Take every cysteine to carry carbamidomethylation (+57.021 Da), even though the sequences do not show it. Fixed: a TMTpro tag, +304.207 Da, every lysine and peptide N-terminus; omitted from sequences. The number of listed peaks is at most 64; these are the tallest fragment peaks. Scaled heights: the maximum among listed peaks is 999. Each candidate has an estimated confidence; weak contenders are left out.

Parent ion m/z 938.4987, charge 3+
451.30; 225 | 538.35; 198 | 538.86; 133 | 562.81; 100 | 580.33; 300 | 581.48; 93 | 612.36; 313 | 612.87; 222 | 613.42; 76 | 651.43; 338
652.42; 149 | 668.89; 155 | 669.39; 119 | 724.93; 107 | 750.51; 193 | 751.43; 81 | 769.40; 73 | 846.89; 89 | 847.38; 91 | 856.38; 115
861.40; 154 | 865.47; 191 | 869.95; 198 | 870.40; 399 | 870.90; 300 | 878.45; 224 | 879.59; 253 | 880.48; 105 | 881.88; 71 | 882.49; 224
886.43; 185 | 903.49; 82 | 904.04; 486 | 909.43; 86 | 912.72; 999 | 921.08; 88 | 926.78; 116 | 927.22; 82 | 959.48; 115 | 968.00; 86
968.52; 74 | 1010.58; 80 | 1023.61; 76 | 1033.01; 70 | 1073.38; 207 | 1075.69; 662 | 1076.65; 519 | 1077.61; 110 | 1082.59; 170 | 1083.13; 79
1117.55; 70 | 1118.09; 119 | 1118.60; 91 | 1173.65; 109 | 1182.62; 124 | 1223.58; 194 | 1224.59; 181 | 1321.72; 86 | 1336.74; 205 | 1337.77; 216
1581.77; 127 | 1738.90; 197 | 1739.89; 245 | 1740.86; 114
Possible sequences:
  FMGEIQNVIDEGTPVEVAEK, 99%
Theoretical neutral mass: 2812.4814 Da
Precursor mass error: -2.5 ppm
Share of listed intensity explained: 48%
Bonds covered: 11 of 19
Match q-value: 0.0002
Taxon: Streptomyces formicae
Measured neutral mass: 2812.474 Da
Residues whose order the peaks leave open: F1-E4, N7-V8, D10-T13, P14-V15
Fragment ions: 451.30 y1+; 538.35 y7++; 580.33 y2+; 581.48 y2+ isotope; 612.36 a3+; 651.43 y3+; 652.42 y3+ isotope; 750.51 y4+; 769.40 b4+; 870.40 b13++; 879.59 y5+; 880.48 y5+ isotope; 882.49 b5+; 968.00 b15++; 1010.58 b6+; 1033.01 b16++; 1075.69 y7+; 1076.65 y7+ isotope; 1117.55 b18++; 1223.58 b8+; 1224.59 b8+ isotope; 1336.74 b9+; 1337.77 b9+ isotope; 1738.90 b13+; 1739.89 b13+ isotope

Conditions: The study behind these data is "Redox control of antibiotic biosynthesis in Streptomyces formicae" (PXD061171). Sample organism: Streptomyces formicae. Experimental condition: material: whole-cell biomass; medium: SFM agar; time: 5 days growth. The peptides result from digestion with trypsin. Precursors were fragmented using CID; instrument: Orbitrap Eclipse. Low-resolution MS/MS; allow 0.5 m/z on fragment masses.